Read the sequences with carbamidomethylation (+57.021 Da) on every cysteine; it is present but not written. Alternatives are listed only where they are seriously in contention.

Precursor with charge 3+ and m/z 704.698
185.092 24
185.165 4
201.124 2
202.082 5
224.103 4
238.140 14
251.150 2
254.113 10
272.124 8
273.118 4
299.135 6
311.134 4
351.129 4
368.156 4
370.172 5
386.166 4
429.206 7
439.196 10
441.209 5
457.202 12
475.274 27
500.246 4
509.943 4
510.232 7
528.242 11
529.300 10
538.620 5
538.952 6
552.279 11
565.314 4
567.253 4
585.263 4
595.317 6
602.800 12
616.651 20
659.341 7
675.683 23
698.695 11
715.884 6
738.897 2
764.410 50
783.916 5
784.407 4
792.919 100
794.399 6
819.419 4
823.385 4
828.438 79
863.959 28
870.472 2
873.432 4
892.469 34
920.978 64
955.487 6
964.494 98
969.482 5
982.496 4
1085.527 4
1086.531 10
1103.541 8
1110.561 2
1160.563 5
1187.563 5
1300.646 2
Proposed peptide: SPSGGAAGPLLTPSQ[+0.9840]SLDGSRR (high, 99%)
Modifications: deamidation on Q15 | Elemental formula: C87H146N28O33 | Calculated monoisotopic mass: 2111.0607 Da | Share of listed intensity explained: 87% | Bond coverage: 14 of 21 | From protein: BTB/POZ domain-containing protein KCTD12 (KCTD12, Q96CX2) | Taxon: Homo sapiens | Observed mass: 2111.072 Da
Ions assigned:
185.09 b2
201.12 internal SL
202.08 internal SGG
238.14 y4^2
254.11 b3-H2O
272.12 b3
273.12 internal SGGA
299.14 internal PSGG
311.13 b4-H2O
368.16 b5-H2O
370.17 internal PSGGA
386.17 b5
429.21 a6
439.20 b6-H2O
441.21 internal PSGGAA
457.20 b6
475.27 y4
500.25 a7
510.23 b7-H2O
528.24 b7
552.28 y10^2
567.25 b8-H2O
585.26 b8
602.80 y11^2
659.34 y12^2
675.68 y21^3
698.70 precursor-H2O^3
715.88 y13^2
764.41 y14^2
783.92 y15-H2O^2
784.41 y15-NH3^2
792.92 y15^2
828.44 y16^2
863.96 y17^2
892.47 y18^2
920.98 y19^2
955.49 y20-H2O^2
964.49 y20^2
969.48 b21^2
1085.53 y10-H2O
1103.54 y10
1187.56 y11-NH3
1300.65 y12-NH3

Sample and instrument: Biological source: Homo sapiens. The sample: run type: fraction series; material: cell lysate tryptic digest; method: 2D SCX-RP UHPLC-MS/MS, long gradients; fraction: SCX 100 mM salt step. The enzyme used for digestion was trypsin. Fragmentation was carried out by HCD.